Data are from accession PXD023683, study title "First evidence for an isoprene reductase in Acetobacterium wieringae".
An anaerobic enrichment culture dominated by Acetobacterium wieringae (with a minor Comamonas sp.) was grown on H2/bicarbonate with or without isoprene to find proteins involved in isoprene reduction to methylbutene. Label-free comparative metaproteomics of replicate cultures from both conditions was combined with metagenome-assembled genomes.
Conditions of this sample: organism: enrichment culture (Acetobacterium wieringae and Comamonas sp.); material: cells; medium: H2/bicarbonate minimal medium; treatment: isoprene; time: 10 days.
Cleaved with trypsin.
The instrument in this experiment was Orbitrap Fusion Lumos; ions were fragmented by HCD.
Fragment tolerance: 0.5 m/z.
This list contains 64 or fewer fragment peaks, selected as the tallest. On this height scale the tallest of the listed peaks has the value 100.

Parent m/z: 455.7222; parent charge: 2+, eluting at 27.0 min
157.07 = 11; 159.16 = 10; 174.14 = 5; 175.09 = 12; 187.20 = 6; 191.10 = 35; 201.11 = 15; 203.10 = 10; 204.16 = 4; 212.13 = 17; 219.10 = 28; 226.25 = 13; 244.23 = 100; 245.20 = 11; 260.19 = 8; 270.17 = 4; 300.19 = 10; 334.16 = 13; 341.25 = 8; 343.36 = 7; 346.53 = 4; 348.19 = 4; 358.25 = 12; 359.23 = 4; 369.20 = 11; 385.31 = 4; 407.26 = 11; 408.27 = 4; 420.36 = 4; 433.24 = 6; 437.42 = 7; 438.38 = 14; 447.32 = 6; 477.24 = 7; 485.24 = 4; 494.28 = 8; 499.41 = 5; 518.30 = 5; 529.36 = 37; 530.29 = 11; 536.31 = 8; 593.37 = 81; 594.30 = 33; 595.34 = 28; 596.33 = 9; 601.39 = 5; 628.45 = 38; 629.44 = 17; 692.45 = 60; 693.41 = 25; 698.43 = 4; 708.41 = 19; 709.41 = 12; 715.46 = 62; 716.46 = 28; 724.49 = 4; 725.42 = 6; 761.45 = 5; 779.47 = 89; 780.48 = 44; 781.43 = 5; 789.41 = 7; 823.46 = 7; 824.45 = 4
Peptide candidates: {"MSVGEM(ox)LK": "confident, 99%"}
Chemical formula: C37H67N9O13S2
Calculated monoisotopic mass: 909.4300 Da
Precursor mass error: -0.1 ppm
Explained intensity: 42%
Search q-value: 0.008
Observed mass: 909.430 Da
Identified fragments: 191.10 is a2; 201.11 is b2-H2O; 219.10 is b2; 260.19 is y2; 300.19 is b3-H2O; 407.26 is y3; 408.27 is y3 M+1; 518.30 is y4-H2O; 536.31 is y4; 593.37 is y5; 594.30 is y5 M+1; 692.45 is y6; 693.41 is y6 M+1; 761.45 is y7-H2O; 779.47 is y7; 780.48 is y7 M+1